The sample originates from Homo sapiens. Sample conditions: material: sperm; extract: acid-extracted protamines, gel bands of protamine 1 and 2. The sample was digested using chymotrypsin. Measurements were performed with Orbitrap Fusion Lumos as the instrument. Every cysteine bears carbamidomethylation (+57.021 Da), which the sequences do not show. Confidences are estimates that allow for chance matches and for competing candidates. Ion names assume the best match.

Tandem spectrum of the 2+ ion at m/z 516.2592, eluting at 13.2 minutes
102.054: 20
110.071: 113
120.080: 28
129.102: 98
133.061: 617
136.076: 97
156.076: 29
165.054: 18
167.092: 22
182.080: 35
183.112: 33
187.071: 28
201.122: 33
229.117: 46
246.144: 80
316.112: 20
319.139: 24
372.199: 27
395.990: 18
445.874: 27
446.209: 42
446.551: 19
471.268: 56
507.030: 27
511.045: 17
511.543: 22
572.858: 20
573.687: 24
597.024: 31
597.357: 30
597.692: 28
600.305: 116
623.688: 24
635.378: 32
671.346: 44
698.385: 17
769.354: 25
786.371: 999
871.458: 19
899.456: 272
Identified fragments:
133.061 → y1
246.144 → y2
372.199 → b3
471.268 → b4
600.305 → b5
671.346 → b6
786.371 → b7
899.456 → b8
229.117 → y2-NH3
871.458 → a8
187.071 → internal AD
316.112 → internal EAD
102.054 → imm(E)
Assignment: RQSVEADIN
Confidence in the match: 99%
Modified residues: none | Calculated mass: 1030.5043 Da | Precursor error: -0.5 ppm | Bond coverage: 6 of 8 | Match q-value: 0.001 | Measured neutral mass: 1030.504 Da | Stretches of unproven order: R1-S3